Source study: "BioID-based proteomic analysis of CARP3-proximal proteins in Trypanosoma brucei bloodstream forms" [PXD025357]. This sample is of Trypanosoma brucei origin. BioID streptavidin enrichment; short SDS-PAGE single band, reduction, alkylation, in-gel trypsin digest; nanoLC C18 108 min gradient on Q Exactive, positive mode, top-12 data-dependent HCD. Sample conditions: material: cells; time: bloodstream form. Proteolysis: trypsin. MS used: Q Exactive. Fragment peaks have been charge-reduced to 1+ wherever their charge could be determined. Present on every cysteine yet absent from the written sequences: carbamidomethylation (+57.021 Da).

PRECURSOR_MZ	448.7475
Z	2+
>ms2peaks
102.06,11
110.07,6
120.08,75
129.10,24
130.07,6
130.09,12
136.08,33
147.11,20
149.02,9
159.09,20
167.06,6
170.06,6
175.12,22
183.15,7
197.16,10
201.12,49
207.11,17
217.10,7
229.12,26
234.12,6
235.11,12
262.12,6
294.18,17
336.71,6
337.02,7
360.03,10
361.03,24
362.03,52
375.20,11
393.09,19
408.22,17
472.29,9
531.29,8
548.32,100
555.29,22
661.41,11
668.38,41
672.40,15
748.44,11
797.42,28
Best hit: VELFNFK
Certainty: 0.99
PTMs: none
Molecular formula: C44H65N9O11
Theoretical neutral mass: 895.4804 Da
Precursor error: +0.1 ppm
Explained intensity: 43%
Backbone bonds with an ion: 6 of 6
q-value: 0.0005
Protein: Structural maintenance of chromosomes protein (Tb09.211.2970, Q38DK9)
Species: Trypanosoma brucei
Observed mass: 895.480 Da
Residues the ladder does not order: none
Assignments: 147.11 (y1); 294.18 (y2); 408.22 (y3); 555.29 (y4); 668.38 (y5); 797.42 (y6); 229.12 (b2); 129.10 (y1-H2O); 130.09 (y1-NH3); 201.12 (a2); 102.06 (imm. E); 120.08 (imm. F)